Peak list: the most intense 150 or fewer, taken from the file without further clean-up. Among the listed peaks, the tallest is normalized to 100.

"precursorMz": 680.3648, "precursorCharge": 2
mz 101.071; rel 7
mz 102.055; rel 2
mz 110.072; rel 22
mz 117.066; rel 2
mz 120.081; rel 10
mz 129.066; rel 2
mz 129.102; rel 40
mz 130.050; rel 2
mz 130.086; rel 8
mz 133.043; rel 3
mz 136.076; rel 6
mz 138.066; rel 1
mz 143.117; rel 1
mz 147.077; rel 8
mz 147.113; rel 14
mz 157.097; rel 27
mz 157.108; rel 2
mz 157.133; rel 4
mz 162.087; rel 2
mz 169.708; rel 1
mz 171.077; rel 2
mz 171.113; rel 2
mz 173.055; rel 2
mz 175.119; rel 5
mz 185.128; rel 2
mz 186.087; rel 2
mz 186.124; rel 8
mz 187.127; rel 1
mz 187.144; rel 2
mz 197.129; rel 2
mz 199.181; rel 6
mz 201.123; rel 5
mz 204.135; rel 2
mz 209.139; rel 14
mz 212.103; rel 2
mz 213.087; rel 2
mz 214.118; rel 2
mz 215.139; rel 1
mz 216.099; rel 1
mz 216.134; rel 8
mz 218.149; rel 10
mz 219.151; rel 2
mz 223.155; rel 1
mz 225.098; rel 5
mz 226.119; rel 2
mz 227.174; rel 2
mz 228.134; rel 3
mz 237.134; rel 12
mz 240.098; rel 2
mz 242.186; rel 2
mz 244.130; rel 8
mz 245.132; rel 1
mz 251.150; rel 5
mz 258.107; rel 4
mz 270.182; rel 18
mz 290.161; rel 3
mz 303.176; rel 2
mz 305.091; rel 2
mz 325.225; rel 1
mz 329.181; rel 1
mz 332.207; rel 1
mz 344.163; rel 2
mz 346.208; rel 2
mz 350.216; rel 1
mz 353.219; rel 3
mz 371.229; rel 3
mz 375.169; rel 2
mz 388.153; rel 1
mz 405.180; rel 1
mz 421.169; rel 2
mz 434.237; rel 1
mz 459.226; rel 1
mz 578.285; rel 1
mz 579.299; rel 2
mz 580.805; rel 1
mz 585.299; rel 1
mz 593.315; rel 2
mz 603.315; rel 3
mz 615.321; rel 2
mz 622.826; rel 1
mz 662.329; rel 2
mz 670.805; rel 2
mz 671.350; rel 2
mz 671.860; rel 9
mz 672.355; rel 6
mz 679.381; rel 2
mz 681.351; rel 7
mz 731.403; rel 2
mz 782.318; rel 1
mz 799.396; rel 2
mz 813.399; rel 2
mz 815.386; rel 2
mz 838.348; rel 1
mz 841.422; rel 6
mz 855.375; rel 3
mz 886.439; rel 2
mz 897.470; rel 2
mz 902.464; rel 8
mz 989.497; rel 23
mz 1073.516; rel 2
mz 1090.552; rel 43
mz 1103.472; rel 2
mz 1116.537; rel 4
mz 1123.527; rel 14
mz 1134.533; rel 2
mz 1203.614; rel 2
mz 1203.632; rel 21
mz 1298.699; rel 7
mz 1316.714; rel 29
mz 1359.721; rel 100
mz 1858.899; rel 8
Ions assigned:
147.11 y1 +K
218.15 y2 +A
346.21 y3 +Q
603.32 y5 +QE
731.40 y6 +K
902.46 y8 +GN
989.50 y9 +S
1090.55 y10 +T
1203.63 y11 +L
157.10 b1 +(+43.01)-L
270.18 b2 +L
371.23 b3 +T
130.09 y1-NH3
201.12 y2-NH3
329.18 y3-NH3
585.30 y5-H2O
1073.52 y10-NH3
593.32 y11-H2O++
353.22 b3-H2O
434.24 b8-H2O++
129.10 a1
242.19 a2
671.86 precursor-NH3++
1359.72 precursor
101.07 imm(Q)
102.06 imm(E)
219.15 y2 iso1
672.36 precursor-NH3++ iso1
Suggested sequence: (+43.01)-LLTSGNKQEQAK
Certainty: 90%
Elemental formula: C56H98N18O21; Precursor mass error: -0.3 ppm; Bonds covered: 9 of 11; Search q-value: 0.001; Protein match: 5'-nucleotidase (NEMVEDRAFT_v1g243427, A7S7S9); Taxon: Nematostella vectensis; Stretches of unproven order: G5-N6, Q8-E9

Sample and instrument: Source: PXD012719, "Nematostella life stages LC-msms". The sample under study is from Nematostella vectensis. The sample was digested using trypsin. MS instrument: Q Exactive. Peaks come from MaxQuant's processed lists, in which most multiply charged fragments are given as 1+.